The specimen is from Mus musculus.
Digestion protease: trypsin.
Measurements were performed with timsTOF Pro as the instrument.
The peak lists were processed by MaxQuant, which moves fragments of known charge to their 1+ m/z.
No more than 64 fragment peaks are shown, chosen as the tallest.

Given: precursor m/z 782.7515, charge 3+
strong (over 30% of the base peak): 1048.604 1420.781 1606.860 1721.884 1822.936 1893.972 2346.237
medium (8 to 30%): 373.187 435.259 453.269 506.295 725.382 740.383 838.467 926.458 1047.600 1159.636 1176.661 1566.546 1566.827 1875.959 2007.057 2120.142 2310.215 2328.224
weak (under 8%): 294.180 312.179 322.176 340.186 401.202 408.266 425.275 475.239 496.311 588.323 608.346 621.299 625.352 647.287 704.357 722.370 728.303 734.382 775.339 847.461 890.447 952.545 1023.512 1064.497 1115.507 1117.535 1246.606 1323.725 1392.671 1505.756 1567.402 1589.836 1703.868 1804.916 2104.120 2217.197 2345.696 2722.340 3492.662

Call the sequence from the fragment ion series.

Precursor (3+) at m/z 782.7515: neutral mass 2345.233 Da.

y series, reading in from the C-terminus, initial value water plus a proton (19.018):
y2 312.179: +293.161 = a gap (could be H + R, in either order)
y3 475.239: +163.060 = Y
y4 588.323: +113.084 = L/I
y5 725.382: +137.059 = H
y6 838.467: +113.085 = L/I
y8 1048.604: +210.137 = a gap (could be L/I + P, in either order)
y9 1176.661: +128.057 = Q
y10 1323.725: +147.064 = F
y11 1420.781: +97.056 = P
y12 1606.860: +186.079 = W
y13 1721.884: +115.024 = D
y14 1822.936: +101.052 = T
y15 1893.972: +71.036 = A
y16 2007.057: +113.085 = L/I
y17 2120.142: +113.085 = L/I
y18 2217.197: +97.055 = P
Delta mass, final y ion to intact peptide (MH+): 129.04 = E

b fragments, read from the N-terminus, starting with one proton (1.007):
b(n) 340.186: +339.179 = a gap (residues unknown)
b(n) 453.269: +113.083 = L/I
b(n) 625.352: +172.083 = a gap (could be A + T, in either order)
b(n) 740.383: +115.031 = D
b(n) 926.458: +186.075 = W
b(n) 1023.512: +97.054 = P

That gives EPLLATDWPFQ[210.137]LHLY[293.161]; these steps do not settle the rest. Each L may be isoleucine.

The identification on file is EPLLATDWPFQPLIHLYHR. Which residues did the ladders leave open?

- PL: calculated 210.137, observed 210.137
- HR: calculated 293.160, observed 293.161
The whole peptide comes to 2345.232 Da, against 2345.233 measured.

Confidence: very strong, 99%
Explained peaks: y(2) at 312.179, y(3) at 475.239, y(4) at 588.323, y(5) at 725.382, y(6) at 838.467, y(8) at 1048.604, y(9) at 1176.661, y(10) at 1323.725, y(11) at 1420.781, y(12) at 1606.860, y(13) at 1721.884, y(14) at 1822.936, y(15) at 1893.972, y(16) at 2007.057, y(17) at 2120.142, y(18) at 2217.197, b(3) at 340.186, b(4) at 453.269, b(6) at 625.352, b(7) at 740.383, b(8) at 926.458, b(9) at 1023.512, y(9)-NH3 at 1159.636, y(12)-NH3 at 1589.836, y(13)-H2O at 1703.868, y(14)-H2O at 1804.916, y(15)-H2O at 1875.959, b(3)-H2O at 322.176, b(4)-H2O at 435.259, b(5)-H2O at 506.295, b(7)-H2O at 722.370, a(4) at 425.275, p at 2346.237, internal PFQ at 373.187, internal LATD at 401.202, internal PLLAT at 496.311